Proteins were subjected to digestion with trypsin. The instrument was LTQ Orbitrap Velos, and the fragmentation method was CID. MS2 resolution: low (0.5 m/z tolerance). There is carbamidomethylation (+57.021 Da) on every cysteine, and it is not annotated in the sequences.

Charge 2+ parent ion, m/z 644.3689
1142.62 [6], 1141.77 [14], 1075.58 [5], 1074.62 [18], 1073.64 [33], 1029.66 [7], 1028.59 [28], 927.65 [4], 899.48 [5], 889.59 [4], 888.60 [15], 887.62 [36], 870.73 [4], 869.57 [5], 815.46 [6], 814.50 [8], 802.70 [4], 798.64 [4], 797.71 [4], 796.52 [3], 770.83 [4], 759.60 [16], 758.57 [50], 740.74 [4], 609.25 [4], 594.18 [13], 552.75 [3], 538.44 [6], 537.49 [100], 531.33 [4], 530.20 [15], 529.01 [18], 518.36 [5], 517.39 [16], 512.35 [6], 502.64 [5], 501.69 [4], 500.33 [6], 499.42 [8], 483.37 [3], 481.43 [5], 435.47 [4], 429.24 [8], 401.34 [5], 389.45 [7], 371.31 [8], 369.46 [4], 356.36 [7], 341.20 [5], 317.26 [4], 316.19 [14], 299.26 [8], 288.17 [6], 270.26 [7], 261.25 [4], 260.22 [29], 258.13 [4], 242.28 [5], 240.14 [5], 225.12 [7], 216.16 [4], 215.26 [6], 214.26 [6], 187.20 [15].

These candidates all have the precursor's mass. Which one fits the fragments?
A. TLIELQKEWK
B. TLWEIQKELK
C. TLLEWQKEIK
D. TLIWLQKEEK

It's B: TLWEIQKELK. How many b and y ions match? 5 for A, 14 for B, 10 for C and 5 for D.

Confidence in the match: very high, 99%
Peak labels: {"a2": 187.20, "y2-H2O": 242.28, "y2": 260.22, "y3-H2O": 371.31, "b3": 401.34, "y4-H2O": 499.42, "b4-H2O": 512.35, "y4": 517.39, "y4 isotope": 518.36, "y8^2": 537.49, "y9^2": 594.18, "y6": 758.57, "y6 isotope": 759.60, "y7-H2O": 869.57, "y7": 887.62, "y7 isotope": 888.60, "b7": 899.48, "b8": 1028.59, "b8 isotope": 1029.66, "y8": 1073.64, "y8 isotope": 1074.62, "b9": 1141.77, "b9 isotope": 1142.62}